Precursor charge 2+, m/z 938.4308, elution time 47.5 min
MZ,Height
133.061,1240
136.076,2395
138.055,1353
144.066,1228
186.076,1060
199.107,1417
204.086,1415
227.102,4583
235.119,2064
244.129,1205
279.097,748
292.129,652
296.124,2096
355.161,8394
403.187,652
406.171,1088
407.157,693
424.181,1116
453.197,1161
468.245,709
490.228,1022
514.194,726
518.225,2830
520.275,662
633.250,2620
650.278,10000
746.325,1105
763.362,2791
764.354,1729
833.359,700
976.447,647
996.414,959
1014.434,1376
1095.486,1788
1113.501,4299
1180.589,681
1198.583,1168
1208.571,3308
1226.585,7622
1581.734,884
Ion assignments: 133.061 y1 | 296.124 y2 | 424.181 y3 | 650.278 y5 | 763.362 y6 | 235.119 b2 | 1014.434 b8 | 1113.501 b9 | 1226.585 b10 | 279.097 y2-NH3 | 406.171 y3-H2O | 407.157 y3-NH3 | 403.187 b3-H2O | 746.325 b6-H2O | 833.359 b7-H2O | 996.414 b8-H2O | 1095.486 b9-H2O | 1208.571 b10-H2O | 1198.583 a10 | 199.107 internal PE-CO | 227.102 internal PE | 292.129 internal QY | 355.161 internal PEQ | 468.245 internal LPEQ | 514.194 internal PWDD | 518.225 internal PEQY | 136.076 immonium Y
Peptide call: HPWDDISYVLPEQYN (80%); else HPWDDISYVIPEQYN (15%)
These differ only by I and L, which have the same mass.
Precursor neutral mass: 1874.847 Da

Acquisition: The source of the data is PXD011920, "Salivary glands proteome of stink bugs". Recorded for this sample: material: salivary glands (mature females); extract: soluble protein, trypsin digest. The peptides come from proteins digested with trypsin. Data acquired on Q Exactive Plus.